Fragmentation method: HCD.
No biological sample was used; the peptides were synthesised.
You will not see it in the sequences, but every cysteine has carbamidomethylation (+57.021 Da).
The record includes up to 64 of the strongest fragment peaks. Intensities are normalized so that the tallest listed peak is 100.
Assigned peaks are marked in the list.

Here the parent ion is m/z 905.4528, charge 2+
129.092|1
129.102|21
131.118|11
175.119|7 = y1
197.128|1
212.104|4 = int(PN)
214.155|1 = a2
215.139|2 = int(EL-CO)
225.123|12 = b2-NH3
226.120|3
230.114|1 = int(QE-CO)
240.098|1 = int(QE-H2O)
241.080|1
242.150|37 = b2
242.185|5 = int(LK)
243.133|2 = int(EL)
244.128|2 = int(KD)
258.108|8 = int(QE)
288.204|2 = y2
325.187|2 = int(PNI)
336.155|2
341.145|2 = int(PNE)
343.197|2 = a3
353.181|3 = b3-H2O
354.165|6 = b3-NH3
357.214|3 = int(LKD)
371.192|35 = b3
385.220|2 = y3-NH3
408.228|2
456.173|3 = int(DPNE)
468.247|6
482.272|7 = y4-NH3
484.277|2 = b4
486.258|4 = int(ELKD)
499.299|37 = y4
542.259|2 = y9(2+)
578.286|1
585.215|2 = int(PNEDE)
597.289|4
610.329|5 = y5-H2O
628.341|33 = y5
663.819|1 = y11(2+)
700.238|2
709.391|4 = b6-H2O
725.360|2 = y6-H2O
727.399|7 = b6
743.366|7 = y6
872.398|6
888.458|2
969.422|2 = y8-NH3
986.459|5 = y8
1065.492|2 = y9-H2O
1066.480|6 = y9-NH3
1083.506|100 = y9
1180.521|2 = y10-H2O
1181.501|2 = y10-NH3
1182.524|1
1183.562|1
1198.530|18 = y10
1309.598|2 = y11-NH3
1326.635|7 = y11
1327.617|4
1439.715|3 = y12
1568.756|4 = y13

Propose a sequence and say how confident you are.
LQELKDPNEDEPNIR
Est. probability: 99%

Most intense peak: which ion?
The identity of the m/z 1083.506 peak is y9: the last 9 residues (PNEDEPNIR), charge 1+.

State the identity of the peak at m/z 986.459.
Ion y8 is the peak at m/z 986.459: the last 8 residues (NEDEPNIR), charge 1+.